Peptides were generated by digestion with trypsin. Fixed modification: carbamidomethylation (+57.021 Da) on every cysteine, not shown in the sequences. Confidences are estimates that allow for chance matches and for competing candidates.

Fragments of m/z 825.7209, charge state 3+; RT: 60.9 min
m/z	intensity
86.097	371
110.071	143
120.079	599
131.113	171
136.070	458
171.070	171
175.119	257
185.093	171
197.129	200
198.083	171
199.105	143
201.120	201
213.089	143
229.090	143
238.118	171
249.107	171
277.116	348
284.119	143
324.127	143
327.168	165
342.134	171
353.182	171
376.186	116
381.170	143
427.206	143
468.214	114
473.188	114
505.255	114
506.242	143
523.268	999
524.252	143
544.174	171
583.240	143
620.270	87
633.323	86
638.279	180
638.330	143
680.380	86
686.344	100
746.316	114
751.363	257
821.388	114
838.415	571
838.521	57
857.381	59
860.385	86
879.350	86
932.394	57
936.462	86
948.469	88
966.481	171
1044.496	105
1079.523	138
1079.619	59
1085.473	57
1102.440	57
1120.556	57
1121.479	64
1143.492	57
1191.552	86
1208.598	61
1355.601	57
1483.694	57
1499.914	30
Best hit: ETAANNYDLGAFELQSLDFSNR (prob. 99%)
Mods: none
Chemical formula: C107H159N29O39
Monoisotopic mass: 2474.1350 Da
Error: +2.4 ppm
Bond coverage: 11 of 21
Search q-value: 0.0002
Observed mass: 2474.141 Da
Interpreted peaks: 175.119 is y1+; 376.186 is y3+; 523.268 is y4+; 638.279 is y5+; 751.363 is y6+; 838.415 is y7+; 966.481 is y8+; 1079.523 is y9+; 1208.598 is y10+; 1483.694 is y13+; 879.350 is b8+; 505.255 is y4-H2O+; 506.242 is y4-NH3+; 620.270 is y5-H2O+; 821.388 is y7-NH3+; 948.469 is y8-H2O+; 1191.552 is y10-NH3+; 213.089 is b2-H2O+; 284.119 is b3-H2O+; 583.240 is b6-H2O+; 746.316 is b7-H2O+; 1102.440 is b11-H2O+; 201.120 is int(SL); 229.090 is int(NN); 277.116 is int(FE); 86.097 is immonium L/I; 120.079 is immonium F